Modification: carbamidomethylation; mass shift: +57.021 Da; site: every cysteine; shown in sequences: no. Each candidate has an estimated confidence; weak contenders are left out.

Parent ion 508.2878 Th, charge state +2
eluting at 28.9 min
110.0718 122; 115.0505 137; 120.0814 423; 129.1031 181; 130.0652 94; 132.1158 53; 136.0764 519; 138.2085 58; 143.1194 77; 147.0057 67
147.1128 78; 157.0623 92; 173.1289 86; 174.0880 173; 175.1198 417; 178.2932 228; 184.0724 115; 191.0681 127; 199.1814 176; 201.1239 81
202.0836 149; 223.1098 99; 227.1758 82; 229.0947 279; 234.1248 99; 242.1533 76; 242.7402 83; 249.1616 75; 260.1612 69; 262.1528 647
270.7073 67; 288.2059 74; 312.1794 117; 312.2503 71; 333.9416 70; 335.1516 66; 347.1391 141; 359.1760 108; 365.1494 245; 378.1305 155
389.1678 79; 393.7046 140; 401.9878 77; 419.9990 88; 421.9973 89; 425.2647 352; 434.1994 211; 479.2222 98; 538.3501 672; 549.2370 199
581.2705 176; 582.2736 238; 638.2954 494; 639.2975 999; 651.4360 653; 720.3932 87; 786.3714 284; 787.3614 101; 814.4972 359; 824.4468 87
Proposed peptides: {"NSYLILHR": "very high"}
Mods: none | Formula: C46H74N14O12 | Monoisotopic mass: 1014.5611 Da | Mass error: -0.0 ppm | Intensity explained: 35% | Bond coverage: 6 of 7 | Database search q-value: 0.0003 | Taxon: Homo sapiens | Neutral mass: 1014.561 Da | Stretches of unproven order: N1-S2
What each peak is: 175.12 y(1)+, 312.18 y(2)+, 425.26 y(3)+, 538.35 y(4)+, 651.44 y(5)+, 814.50 y(6)+, 202.08 b(2)+, 365.15 b(3)+, 184.07 b(2)-H2O+, 347.14 b(3)-H2O+, 174.09 a(2)+, 110.07 imm. H, 136.08 imm. Y
Probably mixed in: GGNFGFGDSR/2 at m/z 507.22, with 115.05 b(2)+, 229.09 b(3)+, 262.15 y(2)+, 434.20 y(4)+, 581.27 y(5)+, 638.30 y(6)+

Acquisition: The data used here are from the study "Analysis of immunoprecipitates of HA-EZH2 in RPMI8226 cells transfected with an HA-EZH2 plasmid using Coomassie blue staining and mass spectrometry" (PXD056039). Sample: Homo sapiens. Recorded for this sample: strain: RPMI8226; material: myeloma cell line immunoprecipitate; genotype: transfected with HA-EZH2 plasmid; treatment: anti-HA immunoprecipitation (bait HA-EZH2); extract: anti-HA immunoprecipitate, SDS-PAGE gel band, trypsin digest. The protease here was trypsin. Acquisition details: instrument LTQ Orbitrap, fragmentation HCD.